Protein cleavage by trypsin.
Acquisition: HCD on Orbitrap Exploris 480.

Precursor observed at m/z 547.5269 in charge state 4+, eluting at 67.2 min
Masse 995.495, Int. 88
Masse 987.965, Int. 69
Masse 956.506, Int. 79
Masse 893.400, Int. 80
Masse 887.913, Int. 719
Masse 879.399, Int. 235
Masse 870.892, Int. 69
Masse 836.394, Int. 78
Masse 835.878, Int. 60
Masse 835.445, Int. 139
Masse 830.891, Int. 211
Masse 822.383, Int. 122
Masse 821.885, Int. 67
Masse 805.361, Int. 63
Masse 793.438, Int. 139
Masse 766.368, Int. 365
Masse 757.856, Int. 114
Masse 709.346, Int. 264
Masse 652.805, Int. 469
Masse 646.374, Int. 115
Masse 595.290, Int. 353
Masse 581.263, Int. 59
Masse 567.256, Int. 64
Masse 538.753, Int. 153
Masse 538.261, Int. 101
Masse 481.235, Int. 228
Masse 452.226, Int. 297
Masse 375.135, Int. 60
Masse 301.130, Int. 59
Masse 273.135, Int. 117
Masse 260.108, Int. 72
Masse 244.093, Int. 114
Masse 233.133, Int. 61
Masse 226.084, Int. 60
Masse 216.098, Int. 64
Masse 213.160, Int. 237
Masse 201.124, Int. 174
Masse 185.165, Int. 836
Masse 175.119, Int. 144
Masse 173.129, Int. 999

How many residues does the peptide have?
Length: 18 residues.

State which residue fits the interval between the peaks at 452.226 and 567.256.
Gap of 115.030 observed, consistent with residue mass 115.027 for aspartate (D).

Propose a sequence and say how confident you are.
LVSLNENLDIDRTHDNYR
Chance of being right: 0.99

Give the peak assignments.
175.119 y1, 452.226 y3, 567.256 y4, 805.361 y6, 481.235 y7++, 538.753 y8++, 595.290 y9++, 652.805 y10++, 709.346 y11++, 766.368 y12++, 830.891 y13++, 887.913 y14++, 987.965 y16++, 213.160 b2, 757.856 y12-NH3++, 821.885 y13-H2O++, 822.383 y13-NH3++, 879.399 y14-NH3++, 185.165 a2, 173.129 internal-SL-CO, 201.124 internal-SL, 216.098 internal-NE-CO, 226.084 internal-NE-H2O, 244.093 internal-NE

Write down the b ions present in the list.
b2.

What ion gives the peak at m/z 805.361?
Ion y6 is the peak at m/z 805.361: the last 6 residues (THDNYR), charge 1+.

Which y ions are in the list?
y1, y3, y4, y6, y7, y8, y9, y10, y11, y12, y13, y14 and y16.

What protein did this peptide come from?
Chitinase-like protein EN03 (EN03, Q9GV28), residues 71 to 88; it is shared, with other genes numbering 2.